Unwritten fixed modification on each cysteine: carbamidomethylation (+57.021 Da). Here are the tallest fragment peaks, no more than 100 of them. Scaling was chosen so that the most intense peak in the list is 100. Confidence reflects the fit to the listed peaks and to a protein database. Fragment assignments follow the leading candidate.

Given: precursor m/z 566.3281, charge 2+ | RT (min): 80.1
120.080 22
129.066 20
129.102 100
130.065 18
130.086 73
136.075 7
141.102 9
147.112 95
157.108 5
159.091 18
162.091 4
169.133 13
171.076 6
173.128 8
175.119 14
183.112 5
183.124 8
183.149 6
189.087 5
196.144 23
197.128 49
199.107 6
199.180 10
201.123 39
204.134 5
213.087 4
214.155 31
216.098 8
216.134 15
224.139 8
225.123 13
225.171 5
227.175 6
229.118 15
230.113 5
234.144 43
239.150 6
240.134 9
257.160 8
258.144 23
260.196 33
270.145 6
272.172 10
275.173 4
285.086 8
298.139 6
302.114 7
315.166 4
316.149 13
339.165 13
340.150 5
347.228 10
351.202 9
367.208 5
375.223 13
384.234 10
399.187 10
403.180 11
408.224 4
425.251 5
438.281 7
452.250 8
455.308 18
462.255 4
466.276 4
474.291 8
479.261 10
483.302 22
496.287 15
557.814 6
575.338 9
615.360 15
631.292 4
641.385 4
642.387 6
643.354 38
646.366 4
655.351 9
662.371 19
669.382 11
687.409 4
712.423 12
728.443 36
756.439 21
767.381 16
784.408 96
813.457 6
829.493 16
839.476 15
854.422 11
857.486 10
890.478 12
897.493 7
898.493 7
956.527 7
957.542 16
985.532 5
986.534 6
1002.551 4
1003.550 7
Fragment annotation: {"y1": 147.112, "y2": 275.173, "b1": 183.124, "b3": 425.251, "b4": 496.287, "b5": 643.354, "b6": 756.439, "b7": 857.486, "y1-H2O": 129.102, "y1-NH3": 130.086, "y2-H2O": 257.160, "y2-NH3": 258.144, "b3-NH3": 408.224, "b4-NH3": 479.261, "b4-NH3++": 240.134, "b7-H2O": 839.476, "a5": 615.360, "a6": 728.443, "a7": 829.493, "precursor-NH3++": 557.814, "F immonium": 120.080}
ID: [+26.0157]-RLEAFLTQK - 75%
Precursor neutral mass: 1130.642 Da

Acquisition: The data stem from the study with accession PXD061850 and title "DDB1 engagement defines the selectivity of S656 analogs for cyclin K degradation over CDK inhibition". Derived from Homo sapiens. The study characterises S656, a molecular glue degrader that drives CRL4-dependent degradation of cyclin K, found in a phenotypic screen of primary acute myeloid leukemia specimens. Whole-proteome mass spectrometry compared OCI-AML5 cells treated for 5 hours with 8 µM S656 or DMSO vehicle in biological triplicate. The sample: strain: OCI-AML5; material: cells. Proteins were proteolysed with trypsin. Data were collected with HCD fragmentation on Q Exactive HF.